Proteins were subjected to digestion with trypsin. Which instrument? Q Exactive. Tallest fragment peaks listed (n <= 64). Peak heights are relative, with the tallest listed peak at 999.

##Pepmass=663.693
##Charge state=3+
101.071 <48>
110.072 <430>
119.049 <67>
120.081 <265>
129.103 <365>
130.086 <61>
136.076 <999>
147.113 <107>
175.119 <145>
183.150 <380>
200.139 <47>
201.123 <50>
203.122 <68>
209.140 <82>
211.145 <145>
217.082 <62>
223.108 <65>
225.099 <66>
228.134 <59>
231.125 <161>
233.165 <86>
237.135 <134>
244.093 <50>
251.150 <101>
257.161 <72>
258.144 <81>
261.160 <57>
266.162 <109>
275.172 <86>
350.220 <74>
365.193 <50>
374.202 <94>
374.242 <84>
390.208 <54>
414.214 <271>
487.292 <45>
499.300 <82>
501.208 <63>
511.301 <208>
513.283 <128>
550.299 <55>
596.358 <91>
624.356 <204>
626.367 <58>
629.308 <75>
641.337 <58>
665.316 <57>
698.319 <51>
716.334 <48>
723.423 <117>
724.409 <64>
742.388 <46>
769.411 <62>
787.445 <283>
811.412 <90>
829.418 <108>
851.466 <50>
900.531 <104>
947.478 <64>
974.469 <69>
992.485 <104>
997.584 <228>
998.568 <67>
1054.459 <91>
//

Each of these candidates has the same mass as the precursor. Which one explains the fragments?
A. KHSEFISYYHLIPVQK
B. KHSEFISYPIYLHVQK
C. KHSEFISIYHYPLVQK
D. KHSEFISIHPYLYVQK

B
The counts of b and y ions that match are 10 for A, 13 for B, 7 for C and 7 for D.

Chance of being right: 0.99
Identified fragments: Imm-Q 101.071 | Imm-H 110.072 | Imm-F 120.081 | y1-H2O 129.103 | y1-NH3 130.086 | Imm-Y 136.076 | y1 147.113 | int PI-CO 183.150 | int VQ-CO 200.139 | int IS 201.123 | int HV-CO 209.140 | int PI 211.145 | int SE 217.082 | int HS 225.099 | int VQ 228.134 | int FI-CO 233.165 | int HV 237.135 | int LH 251.150 | y2-H2O 257.161 | y2-NH3 258.144 | int FI 261.160 | b2 266.162 | y2 275.172 | int LHV 350.220 | int HVQ 365.193 | y3 374.242 | int YLH 414.214 | int PIYL 487.292 | y8++ 499.300 | int HSEF 501.208 | y4 511.301 | int YLHV 513.283 | int PIYLH 624.356 | b5 629.308 | int PIYLHV 723.423 | b6 742.388 | y6 787.445 | b7-H2O 811.412 | b7 829.418 | y7 900.531 | b8-H2O 974.469 | b8 992.485 | y8 997.584